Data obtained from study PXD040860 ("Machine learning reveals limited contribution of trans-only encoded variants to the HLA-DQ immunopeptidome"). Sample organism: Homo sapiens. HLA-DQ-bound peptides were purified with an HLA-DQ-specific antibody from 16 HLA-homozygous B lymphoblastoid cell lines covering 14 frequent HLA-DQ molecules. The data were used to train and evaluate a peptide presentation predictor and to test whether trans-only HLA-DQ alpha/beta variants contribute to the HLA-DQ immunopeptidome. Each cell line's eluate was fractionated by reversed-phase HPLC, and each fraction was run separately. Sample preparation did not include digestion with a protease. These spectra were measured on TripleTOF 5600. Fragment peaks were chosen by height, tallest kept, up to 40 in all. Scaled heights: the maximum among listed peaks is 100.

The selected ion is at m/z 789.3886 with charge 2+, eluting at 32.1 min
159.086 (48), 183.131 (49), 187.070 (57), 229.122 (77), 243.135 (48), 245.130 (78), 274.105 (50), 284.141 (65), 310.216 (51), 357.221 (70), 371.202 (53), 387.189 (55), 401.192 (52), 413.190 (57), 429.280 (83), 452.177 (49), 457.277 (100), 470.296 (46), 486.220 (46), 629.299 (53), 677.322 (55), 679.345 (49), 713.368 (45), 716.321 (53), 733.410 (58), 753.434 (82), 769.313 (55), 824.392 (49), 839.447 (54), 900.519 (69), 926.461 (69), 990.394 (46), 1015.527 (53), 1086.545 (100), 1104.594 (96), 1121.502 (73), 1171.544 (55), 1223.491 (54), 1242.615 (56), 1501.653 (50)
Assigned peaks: 1121.502 -> y12; 245.130 -> b2 +FP; 457.277 -> b4 +LV; 1015.527 -> b10; 1086.545 -> b11 +A; 243.135 -> y2-H2O; 387.189 -> y4-H2O; 839.447 -> b8-H2O; 926.461 -> b9-H2O; 1242.615 -> b13-H2O; 274.105 -> internal SGE; 310.216 -> internal PLV
Candidates: {"FPLVPESSSAASSGEL": 0.90}
Mods: none
Formula: C69H108N16O26
Explained intensity: 33%
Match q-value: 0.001
Protein match: Golgi reassembly-stacking protein 2 (GORASP2, Q9H8Y8)
Protein's organism: Homo sapiens
Precursor neutral mass: 1576.763 Da
Order taken from the database: F1-P2, L3-V4, P5-A10, S12-L16